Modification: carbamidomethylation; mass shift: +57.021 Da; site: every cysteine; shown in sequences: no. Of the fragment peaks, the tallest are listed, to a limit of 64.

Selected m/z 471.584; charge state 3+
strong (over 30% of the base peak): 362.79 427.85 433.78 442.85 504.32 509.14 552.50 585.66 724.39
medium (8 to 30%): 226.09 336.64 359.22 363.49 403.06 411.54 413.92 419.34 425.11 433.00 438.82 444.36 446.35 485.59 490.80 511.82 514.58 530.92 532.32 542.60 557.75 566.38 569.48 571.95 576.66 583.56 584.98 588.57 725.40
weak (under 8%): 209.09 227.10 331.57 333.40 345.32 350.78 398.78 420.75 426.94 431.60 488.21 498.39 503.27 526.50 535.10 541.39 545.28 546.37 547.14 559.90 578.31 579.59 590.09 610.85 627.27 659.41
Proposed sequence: DKFGKLPTDYTK (confidence 99%)
PTMs: none
Bonds covered: 6 of 11
Organism: Schizosaccharomyces pombe
Precursor neutral mass: 1411.730 Da
Fragment matches: 585.66 [y10++], 362.79 [y6++], 724.39 [y6], 576.66 [b5 or y10-H2O++], 444.36 [b8++], 583.56 [b10++], 411.54 [y3], 725.40 [y6 isotope], 419.34 [y7++], 526.50 [y4]

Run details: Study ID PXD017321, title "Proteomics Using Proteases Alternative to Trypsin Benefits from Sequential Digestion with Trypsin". Species: Schizosaccharomyces pombe OY26. Sample conditions: strain: oy26; material: whole cell lysate; extract: in-gel digest with AspN. The protein sample was treated with Asp-N for digestion. Mass spectrometer: LTQ Orbitrap Elite. Fragmentation method: CID. Low-resolution MS/MS; allow 0.5 m/z on fragment masses.